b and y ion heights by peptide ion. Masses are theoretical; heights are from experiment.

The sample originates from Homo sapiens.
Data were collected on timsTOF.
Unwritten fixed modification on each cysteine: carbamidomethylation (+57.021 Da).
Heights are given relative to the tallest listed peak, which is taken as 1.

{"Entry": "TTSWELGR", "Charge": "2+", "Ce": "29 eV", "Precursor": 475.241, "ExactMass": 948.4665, "masses": [203.103, 345.224, 474.267, 660.346, 747.378, 848.426], "heights": [0.20, 0.27, 0.77, 0.45, 1.00, 0.19], "annotation": ["b2", "y3", "y4", "y5", "y6", "y7"]}

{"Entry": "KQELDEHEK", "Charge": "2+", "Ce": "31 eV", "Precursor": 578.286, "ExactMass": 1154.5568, "masses": [276.155, 386.203, 413.214, 542.257, 657.284, 743.357, 770.368, 880.416, 899.411, 1009.458, 1027.469], "heights": [0.92, 0.76, 0.62, 0.63, 0.66, 0.38, 0.72, 0.44, 0.34, 0.63, 1.00], "annotation": ["y2", "b3", "y3", "y4", "y5", "b6", "y6", "b7", "y7", "b8", "y8"]}

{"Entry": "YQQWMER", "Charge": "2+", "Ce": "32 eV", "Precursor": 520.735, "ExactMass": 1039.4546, "masses": [292.129, 304.162, 420.188, 435.202, 621.281, 749.340, 877.398], "heights": [0.57, 0.39, 0.45, 0.37, 0.25, 1.00, 0.26], "annotation": ["b2", "y2", "b3", "y3", "y4", "y5", "y6"]}

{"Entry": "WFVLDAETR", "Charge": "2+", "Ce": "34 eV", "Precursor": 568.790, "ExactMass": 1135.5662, "masses": [276.167, 334.155, 405.209, 433.223, 476.246, 546.307, 591.273, 704.357, 803.426, 950.494], "heights": [0.27, 0.19, 0.16, 0.21, 0.24, 0.33, 0.53, 1.00, 0.62, 0.35], "annotation": ["y2", "b2", "y3", "b3", "y4", "b4", "y5", "y6", "y7", "y8"]}

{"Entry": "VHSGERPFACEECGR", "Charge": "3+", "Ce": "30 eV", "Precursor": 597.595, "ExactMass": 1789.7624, "masses": [521.214, 571.264, 734.309, 777.825, 780.322, 810.287, 846.354, 881.324], "heights": [0.06, 0.75, 0.79, 1.00, 0.33, 0.38, 0.37, 0.53], "annotation": ["y4", "b10²⁺", "y12²⁺", "y13²⁺", "b13²⁺", "y6", "y14²⁺", "y7"]}

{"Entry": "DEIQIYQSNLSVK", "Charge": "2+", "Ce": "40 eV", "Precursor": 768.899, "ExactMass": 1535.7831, "masses": [245.077, 358.161, 446.297, 486.219, 560.340, 599.304, 647.372, 762.367, 775.431, 938.494, 977.457, 1051.578, 1179.637], "heights": [0.81, 0.63, 0.26, 1.00, 0.42, 0.44, 0.28, 0.31, 0.52, 0.78, 0.46, 0.51, 0.44], "annotation": ["b2", "b3", "y4", "b4", "y5", "b5", "y6", "b6", "y7", "y8", "b8", "y9", "y10"]}

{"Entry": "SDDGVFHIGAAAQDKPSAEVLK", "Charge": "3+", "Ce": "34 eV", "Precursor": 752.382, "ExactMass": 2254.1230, "masses": [375.115, 436.266, 535.749, 664.364, 743.430, 817.947, 871.394, 891.481, 928.416, 969.526, 998.474, 1185.647, 1512.708], "heights": [0.78, 0.96, 0.77, 1.00, 0.56, 0.88, 0.47, 0.93, 0.42, 0.41, 0.96, 0.48, 0.27], "annotation": ["b4", "y8²⁺", "b11²⁺", "y13²⁺", "y7", "y16²⁺", "b8", "y17²⁺", "b9", "y19²⁺", "b20²⁺", "y11", "b15"]}

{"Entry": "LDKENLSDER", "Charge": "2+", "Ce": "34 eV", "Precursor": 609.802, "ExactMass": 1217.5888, "masses": [304.162, 486.256, 506.221, 713.383, 733.348, 862.390, 915.442, 1105.512], "heights": [0.60, 0.67, 0.15, 0.25, 0.99, 1.00, 0.41, 0.48], "annotation": ["y2", "b4", "y4", "b6", "y6", "y7", "b8", "y9"]}

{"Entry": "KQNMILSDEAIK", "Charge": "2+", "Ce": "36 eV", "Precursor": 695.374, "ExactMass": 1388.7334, "masses": [257.161, 331.234, 371.204, 460.277, 502.244, 575.304, 615.328, 662.336, 728.412, 775.420, 815.444, 888.504, 930.471, 1019.544, 1059.514, 1130.551, 1133.587, 1243.635, 1261.646], "heights": [0.84, 0.36, 0.62, 0.46, 0.41, 0.51, 0.30, 0.51, 0.52, 1.00, 0.61, 0.47, 0.26, 0.47, 0.80, 0.56, 0.51, 0.34, 0.62], "annotation": ["b2", "y3", "b3", "y4", "b4", "y5", "b5", "y6", "b6", "y7", "b7", "y8", "b8", "y9", "b9", "b10", "y10", "b11", "y11"]}

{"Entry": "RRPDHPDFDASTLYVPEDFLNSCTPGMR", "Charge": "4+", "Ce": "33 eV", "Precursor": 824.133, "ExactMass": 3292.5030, "masses": [460.234, 461.697, 568.765, 604.284, 662.348, 721.312, 754.866, 762.334, 808.344, 836.397, 885.932, 922.387, 998.979, 1035.471, 1056.493, 1130.027, 1182.539, 1186.569, 1243.590, 1287.106, 1297.566, 1316.588], "heights": [0.07, 0.49, 0.81, 0.57, 0.24, 0.56, 0.60, 0.41, 0.34, 1.00, 0.47, 0.21, 0.41, 0.30, 0.31, 0.47, 0.48, 0.34, 0.31, 0.16, 0.37, 0.15], "annotation": ["y4", "y8²⁺", "b9²⁺", "b10²⁺", "b5", "y6", "b13²⁺", "y13²⁺", "y7", "b14²⁺", "b15²⁺", "y8", "b17²⁺", "y9", "b18²⁺", "b19²⁺", "y10", "b20²⁺", "b21²⁺", "b22²⁺", "y11", "y23²⁺"]}

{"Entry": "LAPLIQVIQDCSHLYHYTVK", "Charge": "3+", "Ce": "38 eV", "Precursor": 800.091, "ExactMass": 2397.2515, "masses": [282.181, 347.229, 395.265, 508.349, 510.292, 530.782, 647.351, 654.314, 735.476, 738.387, 810.414, 832.398, 881.933, 945.962, 1002.504, 1059.046, 1077.046, 1107.572], "heights": [0.10, 0.51, 0.46, 0.46, 0.62, 0.67, 0.35, 0.33, 0.53, 0.07, 0.44, 0.86, 0.52, 1.00, 0.63, 0.24, 0.62, 0.64], "annotation": ["b3", "y3", "b4", "b5", "y4", "y8²⁺", "y5", "y10²⁺", "b7", "b13²⁺", "y6", "y13²⁺", "y14²⁺", "y15²⁺", "y16²⁺", "y17²⁺", "b18²⁺", "y18²⁺"]}

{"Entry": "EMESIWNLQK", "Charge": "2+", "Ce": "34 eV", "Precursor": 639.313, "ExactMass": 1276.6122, "masses": [275.171, 388.255, 390.133, 477.165, 502.298, 590.249, 688.378, 801.462, 888.494, 1017.536], "heights": [0.33, 0.43, 0.15, 0.33, 0.37, 0.10, 1.00, 0.32, 0.81, 0.26], "annotation": ["y2", "y3", "b3", "b4", "y4", "b5", "y5", "y6", "y7", "y8"]}

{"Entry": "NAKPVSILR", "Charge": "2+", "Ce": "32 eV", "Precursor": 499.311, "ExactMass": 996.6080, "masses": [186.087, 288.203, 488.319, 587.388, 684.440, 710.420, 812.535], "heights": [0.04, 0.25, 0.39, 0.28, 1.00, 0.19, 0.30], "annotation": ["b2", "y2", "y4", "y5", "y6", "b7", "y7"]}